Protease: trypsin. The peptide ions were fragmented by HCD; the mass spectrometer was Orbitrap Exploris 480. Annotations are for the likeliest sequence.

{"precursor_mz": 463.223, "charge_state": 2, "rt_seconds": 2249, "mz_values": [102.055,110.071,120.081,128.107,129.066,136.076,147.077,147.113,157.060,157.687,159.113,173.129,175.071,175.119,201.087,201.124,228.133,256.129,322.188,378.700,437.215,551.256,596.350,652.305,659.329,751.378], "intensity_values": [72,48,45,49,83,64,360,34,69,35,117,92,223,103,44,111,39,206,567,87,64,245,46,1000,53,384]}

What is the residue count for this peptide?
Number of residues: 8.

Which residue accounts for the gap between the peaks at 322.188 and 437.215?
The distance between the peaks is 115.027, which fits the residue mass of aspartate (D), 115.027.

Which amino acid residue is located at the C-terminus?
Arginine [R].

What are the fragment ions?
175.12  y1
322.19  y2
437.22  y3
551.26  y4
652.31  y5
751.38  y6
175.07  b2
157.06  b2-H2O
256.13  b3-H2O
147.08  a2
173.13  int. VT-CO
201.12  int. VT
120.08  immonium F

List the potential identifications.
SSVTNDFR
Match confidence: confident

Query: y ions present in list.
y1, y2, y3, y4, y5 and y6.

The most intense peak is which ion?
m/z 652.305 is labelled y5, which refers to the last 5 residues (TNDFR), charge 1+.

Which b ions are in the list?
b2.